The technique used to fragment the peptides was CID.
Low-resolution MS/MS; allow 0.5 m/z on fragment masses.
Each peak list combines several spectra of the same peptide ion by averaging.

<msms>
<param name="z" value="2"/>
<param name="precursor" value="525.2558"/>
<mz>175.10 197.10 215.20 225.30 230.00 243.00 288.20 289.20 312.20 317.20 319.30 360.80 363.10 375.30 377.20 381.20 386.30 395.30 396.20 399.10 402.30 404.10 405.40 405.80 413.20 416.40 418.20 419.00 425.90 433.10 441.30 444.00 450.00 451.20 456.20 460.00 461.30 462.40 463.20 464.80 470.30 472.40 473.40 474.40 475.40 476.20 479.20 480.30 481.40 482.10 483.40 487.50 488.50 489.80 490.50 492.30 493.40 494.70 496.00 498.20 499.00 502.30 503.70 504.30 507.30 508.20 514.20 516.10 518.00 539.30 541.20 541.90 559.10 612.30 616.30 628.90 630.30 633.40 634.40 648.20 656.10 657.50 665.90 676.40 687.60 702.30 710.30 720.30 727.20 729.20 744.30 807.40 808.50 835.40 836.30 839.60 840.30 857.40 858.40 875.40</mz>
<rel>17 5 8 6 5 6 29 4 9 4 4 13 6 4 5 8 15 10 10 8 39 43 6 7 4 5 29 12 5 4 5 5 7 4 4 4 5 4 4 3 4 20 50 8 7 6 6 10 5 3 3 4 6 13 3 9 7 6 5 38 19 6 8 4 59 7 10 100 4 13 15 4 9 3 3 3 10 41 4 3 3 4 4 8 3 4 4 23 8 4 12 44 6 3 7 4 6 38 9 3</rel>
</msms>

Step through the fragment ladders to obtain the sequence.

The precursor appears at m/z 525.2558 with charge 2+; its neutral mass is 1048.497 Da.

Reading the y ions from the C-terminus, with water plus a proton (19.018) as the start:
y1 175.10: +156.08 = R
y2 288.20: +113.10 = L/I
y3 402.30: +114.10 = N
y4 473.40: +71.10 = A
y(n) 633.40: +160.00 = maybe C + G; order not shown
y(n) 720.30: +86.90 = S
y(n) 807.40: +87.10 = S
What remains between the final y ion and the whole peptide (MH+)? 242.10 = maybe E + L/I, or K/Q + N; order not shown

Here is the b series, read from the N-terminus and starting from a proton (1.007):
b(n) 648.20: +647.19 = a gap that this step does not resolve
b(n) 875.40: +227.20 = maybe A + R, or K/Q + V, or L/I + N; order not shown
What remains between the final b ion and the whole peptide (MH+, less water)? 156.09 = R

Result: [242.10 Da]SS[160.00 Da]ANLR, incomplete where a mass is shown. Mass does not tell L from I, so L stands for either.

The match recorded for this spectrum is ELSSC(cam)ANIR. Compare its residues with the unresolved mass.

EL weighs 242.127, for the gap of 242.10.
C(cam) weighs 160.031, for the gap of 160.00.
The peptide's calculated mass is 1048.497 Da.

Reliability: 99%
Peak assignments: y1 (175.10), a2 (215.20), y2 (288.20), b3-H2O (312.20), y6²⁺ (360.80), y3 (402.30), y7²⁺ (404.10), y4 (473.40), y4 13C (474.40), prec-H2O²⁺ (516.10), y5-NH3 (616.30), b6-H2O (630.30), y5 (633.40), y5 13C (634.40), b6 (648.20), y6 (720.30), b7-H2O (744.30), y7 (807.40), y7 13C (808.50), b8-H2O (857.40), b8 (875.40)